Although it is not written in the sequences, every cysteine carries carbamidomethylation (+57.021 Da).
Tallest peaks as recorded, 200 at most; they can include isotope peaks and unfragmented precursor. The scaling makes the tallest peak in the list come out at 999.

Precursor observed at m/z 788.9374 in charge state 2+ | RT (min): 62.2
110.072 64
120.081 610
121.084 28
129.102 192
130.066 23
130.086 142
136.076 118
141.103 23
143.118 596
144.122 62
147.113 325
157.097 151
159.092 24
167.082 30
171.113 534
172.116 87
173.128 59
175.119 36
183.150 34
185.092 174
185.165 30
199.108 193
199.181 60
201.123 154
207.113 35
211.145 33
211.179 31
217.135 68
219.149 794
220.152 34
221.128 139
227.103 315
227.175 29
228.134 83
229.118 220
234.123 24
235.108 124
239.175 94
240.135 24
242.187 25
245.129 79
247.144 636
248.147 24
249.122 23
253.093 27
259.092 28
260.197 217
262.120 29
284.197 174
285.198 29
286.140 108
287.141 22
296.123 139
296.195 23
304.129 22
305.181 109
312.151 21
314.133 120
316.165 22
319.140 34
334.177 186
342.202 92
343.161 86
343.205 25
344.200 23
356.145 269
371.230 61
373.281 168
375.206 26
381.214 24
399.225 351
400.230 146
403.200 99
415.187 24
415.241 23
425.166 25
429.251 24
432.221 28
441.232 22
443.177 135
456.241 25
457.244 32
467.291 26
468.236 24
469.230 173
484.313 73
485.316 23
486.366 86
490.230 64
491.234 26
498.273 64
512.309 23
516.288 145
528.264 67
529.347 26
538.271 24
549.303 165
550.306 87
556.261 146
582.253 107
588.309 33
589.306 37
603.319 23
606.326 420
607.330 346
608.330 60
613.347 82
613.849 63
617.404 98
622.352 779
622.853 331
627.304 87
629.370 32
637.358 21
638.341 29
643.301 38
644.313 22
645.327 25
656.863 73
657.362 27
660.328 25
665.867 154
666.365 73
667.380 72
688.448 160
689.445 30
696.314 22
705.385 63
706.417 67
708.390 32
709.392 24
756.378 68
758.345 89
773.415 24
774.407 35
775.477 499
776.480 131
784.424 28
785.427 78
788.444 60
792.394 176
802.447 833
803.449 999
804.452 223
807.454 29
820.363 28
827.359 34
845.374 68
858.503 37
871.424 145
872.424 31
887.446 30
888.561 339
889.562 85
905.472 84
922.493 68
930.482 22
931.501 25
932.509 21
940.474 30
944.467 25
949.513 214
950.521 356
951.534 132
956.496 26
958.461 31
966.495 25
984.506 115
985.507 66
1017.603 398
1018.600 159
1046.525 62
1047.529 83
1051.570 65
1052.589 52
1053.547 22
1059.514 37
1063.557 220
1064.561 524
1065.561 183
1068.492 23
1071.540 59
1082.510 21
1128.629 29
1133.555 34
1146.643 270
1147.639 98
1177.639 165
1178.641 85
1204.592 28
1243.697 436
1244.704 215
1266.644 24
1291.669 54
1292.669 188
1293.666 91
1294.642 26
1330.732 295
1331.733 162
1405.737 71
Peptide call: VFSPEEISAMILIK [99%]
PTMs: none
Molecular formula: C73H121N15O21S
Precursor mass error: +1.3 ppm
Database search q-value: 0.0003
Observed mass: 1575.860 Da
Residues the ladder does not order: V1-F2
Fragment ions: 120.081 [imm(F)], 121.084 [imm(F)+i], 129.102 [y1-H2O], 130.086 [y1-NH3], 147.113 [y1], 219.149 [a2], 220.152 [a2+i], 242.187 [y2-H2O], 247.144 [b2], 248.147 [b2+i], 260.197 [y2], 296.123 [int(SPE-H2O)], 314.133 [int(SPE)], 316.165 [b3-H2O], 334.177 [b3], 356.145 [int(PEE)], 373.281 [y3], 403.200 [int(ISAM)], 429.251 [int(AMIL)], 443.177 [int(SPEE)], 469.230 [int(PEEI)], 486.366 [y4], 556.261 [int(PEEIS)], 613.347 [y11-H2O²⁺], 613.849 [y11-H2O²⁺+i], 617.404 [y5], 622.352 [y11²⁺], 622.853 [y11²⁺+i], 627.304 [int(PEEISA)], 656.863 [y12-H2O²⁺], 657.362 [y12-H2O²⁺+i], 665.867 [y12²⁺], 666.365 [y12²⁺+i], 688.448 [y6], 689.445 [y6+i], 775.477 [y7], 776.480 [y7+i], 871.424 [b8-H2O], 872.424 [b8-H2O+i], 888.561 [y8], 889.562 [y8+i], 1017.603 [y9], 1018.600 [y9+i], 1128.629 [y10-H2O], 1146.643 [y10], 1147.639 [y10+i], 1204.592 [b11], 1243.697 [y11], 1244.704 [y11+i], 1330.732 [y12], 1331.733 [y12+i]

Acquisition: For digestion, trypsin was used. Spectra from Q Exactive HF.